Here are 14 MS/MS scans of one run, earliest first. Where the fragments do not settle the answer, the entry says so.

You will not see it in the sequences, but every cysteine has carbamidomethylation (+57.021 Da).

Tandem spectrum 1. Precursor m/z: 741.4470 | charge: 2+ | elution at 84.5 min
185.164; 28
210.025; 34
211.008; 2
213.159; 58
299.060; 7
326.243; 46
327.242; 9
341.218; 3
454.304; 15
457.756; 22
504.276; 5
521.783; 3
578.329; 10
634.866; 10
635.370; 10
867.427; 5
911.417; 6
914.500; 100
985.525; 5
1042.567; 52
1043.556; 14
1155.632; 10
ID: VILLGAPGAGKGTQAK isolated at M+1
Confidence in the match: 90%
Modified residues: none
Backbone bonds with an ion: 6 of 15
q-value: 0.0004
Interpreted peaks:
- y10, 914.500
- b2, 213.159
- y12, 1042.567
- b3, 326.243
- a2, 185.164
- y10²⁺, 457.756
- y14²⁺ M+1, 635.370
- y14²⁺, 634.866
- y13, 1155.632
- y13²⁺, 578.329
- y11, 985.525
- y5, 504.276
- y12²⁺, 521.783

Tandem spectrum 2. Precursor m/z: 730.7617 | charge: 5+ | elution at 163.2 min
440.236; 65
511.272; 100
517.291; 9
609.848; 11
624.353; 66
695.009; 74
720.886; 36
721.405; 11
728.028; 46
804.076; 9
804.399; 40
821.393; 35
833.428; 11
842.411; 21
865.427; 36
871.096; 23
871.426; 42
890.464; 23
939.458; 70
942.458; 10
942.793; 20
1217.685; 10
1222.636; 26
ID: KRPGMYTDTSRPNHLAQEVIDNSVDEALAGHAR isolated at M+1
Confidence in the match: 35%
Could also be: KRPGMYTDTSRPNHLAQEVIDN[Deamidated]SVDEALAGHAR (confidence 35%); KRPGMYTDTSRPNHLAQ[Deamidated]EVIDNSVDEALAGHAR (confidence 15%)
Interpreted peaks for the leading candidate:
- y5, 511.272
- b18³⁺, 695.009
- y9, 939.458
- y6, 624.353
- y4, 440.236
- b19³⁺, 728.028
- b23³⁺ M+1, 871.426
- b14²⁺, 821.393
- b23³⁺, 871.096
- b25³⁺ M+1, 942.793
- b25³⁺, 942.458
- b21³⁺, 804.076

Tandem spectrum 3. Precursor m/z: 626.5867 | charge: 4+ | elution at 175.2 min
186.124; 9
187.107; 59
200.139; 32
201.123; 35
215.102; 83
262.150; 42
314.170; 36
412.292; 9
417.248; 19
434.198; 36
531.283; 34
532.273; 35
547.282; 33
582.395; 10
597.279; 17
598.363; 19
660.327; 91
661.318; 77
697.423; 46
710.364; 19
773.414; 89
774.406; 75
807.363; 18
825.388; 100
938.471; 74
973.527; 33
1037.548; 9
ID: GKIIGIDLGTTNSCVSILENGNVK isolated at M+1
Confidence in the match: 90%
Modified residues: only the fixed ones
Backbone bonds with an ion: 9 of 23
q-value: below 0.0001
Interpreted peaks:
- y6, 660.327
- y7, 773.414
- b7, 697.423
- y5, 531.283
- y9, 973.527
- y4, 417.248
- b6, 582.395
- b4, 412.292
- b2, 186.124

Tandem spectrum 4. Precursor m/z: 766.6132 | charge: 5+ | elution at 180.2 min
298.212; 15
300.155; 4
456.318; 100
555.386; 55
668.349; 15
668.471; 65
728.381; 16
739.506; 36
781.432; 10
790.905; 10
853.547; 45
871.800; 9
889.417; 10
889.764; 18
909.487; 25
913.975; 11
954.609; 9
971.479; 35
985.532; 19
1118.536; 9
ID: GALKNIVHGINHGDITADDKIISAASCTTNAIVPVLK isolated at M+2
Confidence in the match: 30%
Could also be: GALKNIVHGINHGEISADDKIISAASCTTNAIVPVLK isolated at M+2 (confidence 30%); GALKNIVHGIN[Deamidated]HGEISADDKIISAASCTTNAIVPVLK isolated at M+1 (confidence 10%); GALKN[Deamidated]IVHGINHGEISADDKIISAASCTTNAIVPVLK isolated at M+1 (confidence 10%)
Interpreted peaks for the leading candidate:
- y4, 456.318
- y6, 668.471
- y5, 555.386
- y8, 853.547
- y7, 739.506
- b19²⁺, 971.479
- b21³⁺, 728.381
- b18²⁺, 913.975
- y9, 954.609

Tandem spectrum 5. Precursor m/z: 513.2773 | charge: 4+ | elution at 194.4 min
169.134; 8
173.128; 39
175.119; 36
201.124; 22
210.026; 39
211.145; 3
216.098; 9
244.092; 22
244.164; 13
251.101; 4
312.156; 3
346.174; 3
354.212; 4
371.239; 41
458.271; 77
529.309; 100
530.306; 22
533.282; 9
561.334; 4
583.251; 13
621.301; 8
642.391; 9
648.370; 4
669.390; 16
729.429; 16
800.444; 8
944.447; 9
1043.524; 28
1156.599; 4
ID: NEMGGKVDLVIYSLASPVR isolated at M+2
Confidence in the match: 99%
Modified residues: none
Backbone bonds with an ion: 10 of 18
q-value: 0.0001
Interpreted peaks:
- y5, 529.309
- y4, 458.271
- y3, 371.239
- SL-CO internal, 173.128
- y1, 175.119
- b10, 1043.524
- b2, 244.092
- SL internal, 201.124
- y7, 729.429
- b9, 944.447
- a2, 216.098
- y6, 642.391
- YS internal, 251.101
- y3-NH3, 354.212
- b11, 1156.599

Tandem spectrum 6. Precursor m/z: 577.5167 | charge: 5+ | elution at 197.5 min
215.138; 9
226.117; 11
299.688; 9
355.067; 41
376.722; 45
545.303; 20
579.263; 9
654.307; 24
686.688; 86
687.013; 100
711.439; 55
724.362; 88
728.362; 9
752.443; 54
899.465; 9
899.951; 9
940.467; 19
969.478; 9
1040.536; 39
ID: KIGLELGLPYDMVYRHPFPGPGLGVR isolated at M+2
Confidence in the match: 30%
Could also be: KLGLELGLPYDMVYRHPFPGPGLGVR isolated at M+2 (confidence 30%)
The sequence fits with Ile and with Leu.
Interpreted peaks for the leading candidate:
- y18³⁺, 686.688
- b7, 711.439
- y8, 752.443
- y8²⁺, 376.722
- y6²⁺, 299.688
- y16²⁺, 899.465

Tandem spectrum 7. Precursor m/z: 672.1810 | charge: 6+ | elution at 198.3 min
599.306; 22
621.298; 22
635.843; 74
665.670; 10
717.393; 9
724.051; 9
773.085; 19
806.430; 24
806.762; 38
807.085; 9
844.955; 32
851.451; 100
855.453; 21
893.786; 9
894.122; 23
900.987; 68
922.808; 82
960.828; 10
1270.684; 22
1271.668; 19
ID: ADVEALLGYSGALSDFTFSAGKHPALHPGQTAVIERDGK isolated at M+2
Confidence in the match: 60%
Interpreted peaks:
- y26³⁺, 922.808
- y12²⁺, 635.843
- y23³⁺ M+1, 806.762
- y16²⁺, 844.955
- y23³⁺, 806.430
- y25³⁺ M+1, 894.122
- y12, 1270.684
- b6, 599.306
- y24³⁺, 855.453
- y6, 717.393
- y25³⁺, 893.786

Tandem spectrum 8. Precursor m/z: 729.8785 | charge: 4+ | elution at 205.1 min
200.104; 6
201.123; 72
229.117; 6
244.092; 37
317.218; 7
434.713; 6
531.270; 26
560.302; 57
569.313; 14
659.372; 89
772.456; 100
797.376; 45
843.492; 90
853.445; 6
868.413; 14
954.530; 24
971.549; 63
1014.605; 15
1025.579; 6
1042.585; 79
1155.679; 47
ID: EVASKANDAAGDGTTTATVLAQAIVNEGLK isolated at M+1
Confidence in the match: 90%
Modified residues: none
Backbone bonds with an ion: 9 of 29
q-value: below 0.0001
Interpreted peaks:
- y7, 772.456
- y8, 843.492
- y6, 659.372
- y10, 1042.585
- a2, 201.123
- y9, 971.549
- y5, 560.302
- y11, 1155.679
- b8-H2O, 797.376
- NE internal, 244.092
- y9-NH3, 954.530
- b9-H2O, 868.413
- y3, 317.218
- AQ internal, 200.104
- b9-H2O²⁺, 434.713
- b2, 229.117

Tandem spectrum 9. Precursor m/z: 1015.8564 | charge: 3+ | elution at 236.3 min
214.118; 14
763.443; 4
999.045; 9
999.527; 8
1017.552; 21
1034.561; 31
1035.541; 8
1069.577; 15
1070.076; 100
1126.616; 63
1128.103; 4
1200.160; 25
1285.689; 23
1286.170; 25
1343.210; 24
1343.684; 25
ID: AAAFDGNFIAAN[Deamidated]QIDVLATLPTRDEAIAR
Confidence in the match: 60%
Could also be: AAAFDGNFIAANQ[Deamidated]IDVLATLPTRDEAIAR (confidence 20%)
Positional isomers that this scan does not fully resolve.
Interpreted peaks for the leading candidate:
- y20²⁺, 1070.076
- y21²⁺, 1126.616
- y19²⁺, 1034.561
- y22²⁺, 1200.160
- y25²⁺, 1343.210
- y24²⁺, 1285.689
- b3, 214.118
- y18²⁺, 999.045
- y14²⁺, 763.443

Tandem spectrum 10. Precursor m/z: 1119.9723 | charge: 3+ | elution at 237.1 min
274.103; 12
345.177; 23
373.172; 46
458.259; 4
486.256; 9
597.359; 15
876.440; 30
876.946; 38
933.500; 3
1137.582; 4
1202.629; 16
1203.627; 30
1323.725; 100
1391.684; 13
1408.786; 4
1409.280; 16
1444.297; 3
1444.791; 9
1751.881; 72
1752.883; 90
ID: LLLEAGIPEGVLQLLPGRGETVGAGLVGDERVK isolated at M+2
Confidence in the match: 60%
Interpreted peaks:
- y26²⁺, 1323.725
- y28²⁺ M+1, 1409.280
- b6, 597.359
- y29²⁺ M+1, 1444.791
- y28²⁺, 1408.786
- y29²⁺, 1444.297

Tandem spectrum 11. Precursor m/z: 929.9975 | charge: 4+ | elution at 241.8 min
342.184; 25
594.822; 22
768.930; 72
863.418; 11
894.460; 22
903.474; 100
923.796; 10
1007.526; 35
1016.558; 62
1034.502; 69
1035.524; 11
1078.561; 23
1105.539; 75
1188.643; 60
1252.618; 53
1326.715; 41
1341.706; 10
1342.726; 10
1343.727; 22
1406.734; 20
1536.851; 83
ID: IQCEHLLLATGSSSVELPMLPLGGPVISSTEALAPK isolated at M+1
Confidence in the match: 60%
Interpreted peaks:
- y9, 903.474
- y16, 1536.851
- y16²⁺, 768.930
- y10, 1016.558
- y14, 1326.715
- b8, 1007.526
- LPM internal, 342.184
- b9, 1078.561
- b16²⁺, 863.418

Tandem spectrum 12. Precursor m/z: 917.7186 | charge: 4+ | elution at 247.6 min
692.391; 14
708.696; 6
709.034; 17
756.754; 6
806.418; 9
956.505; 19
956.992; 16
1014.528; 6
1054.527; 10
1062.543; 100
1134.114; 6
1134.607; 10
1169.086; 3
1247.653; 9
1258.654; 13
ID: INTNYLSIFDFNVPDSNVNNPVYGLPITRPDR isolated at M+3
Confidence in the match: 55%
Interpreted peaks:
- y19²⁺, 1062.543
- y17²⁺, 956.505
- y19³⁺ M+1, 709.034
- y12²⁺, 692.391
- y19³⁺, 708.696
- y21²⁺, 1169.086

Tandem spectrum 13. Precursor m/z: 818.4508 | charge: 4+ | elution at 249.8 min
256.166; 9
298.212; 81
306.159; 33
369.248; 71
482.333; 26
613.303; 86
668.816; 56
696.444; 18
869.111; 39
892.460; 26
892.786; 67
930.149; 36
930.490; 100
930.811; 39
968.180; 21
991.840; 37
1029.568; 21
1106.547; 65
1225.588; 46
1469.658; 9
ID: LALALIAWERPNLLLLDEPTNHLDLEMR isolated at M+1
Confidence in the match: 90%
Modified residues: none
Backbone bonds with an ion: 7 of 27
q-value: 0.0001
Interpreted peaks:
- y23³⁺ M+1, 930.490
- y10²⁺, 613.303
- b3, 298.212
- b4, 369.248
- y11-H2O²⁺, 668.816
- y10, 1225.588
- y23³⁺, 930.149
- y2, 306.159
- b5, 482.333
- y22³⁺, 892.460
- ALA internal, 256.166
- y12, 1469.658

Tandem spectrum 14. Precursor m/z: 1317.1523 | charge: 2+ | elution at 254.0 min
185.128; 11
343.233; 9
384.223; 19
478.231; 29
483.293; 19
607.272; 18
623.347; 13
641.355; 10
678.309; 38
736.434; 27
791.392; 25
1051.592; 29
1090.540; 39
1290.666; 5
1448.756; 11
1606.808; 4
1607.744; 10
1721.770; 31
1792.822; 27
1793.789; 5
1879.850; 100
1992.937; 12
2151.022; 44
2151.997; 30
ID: AIAQVGTISANSDN[Deamidated]SIGEIIAEAMEK
Confidence in the match: 90%
Modified residues: deamidation on N14
Backbone bonds with an ion: 14 of 25
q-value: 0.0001
Interpreted peaks:
- y18, 1879.850
- y21, 2151.022
- y10, 1090.540
- y6, 678.309
- y16, 1721.770
- y4, 478.231
- b8-H2O, 736.434
- y17, 1792.822
- y7, 791.392
- b5, 483.293
- b4, 384.223
- y5, 607.272
- b7-H2O, 623.347
- y19, 1992.937
- b2, 185.128
- y15, 1607.744
- b7, 641.355
- y12, 1290.666

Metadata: Taxonomy: Pseudomonas putida KT2440. Cells grown in M9 glucose + casamino acids to mid-log (OD580 ~1.0); whole-cell proteome trypsin digested; label-free LC-MS/MS on Agilent 1200 nanoLC with LTQ Orbitrap XL; MaxQuant/Perseus quantification. The sample: strain: PaW85 (KT2440 isogenic); material: whole cells; genotype: wild type; medium: M9 glucose + casamino acids; time: mid-log phase. Protein cleavage by trypsin. Tandem mass spectra were obtained on LTQ Orbitrap XL.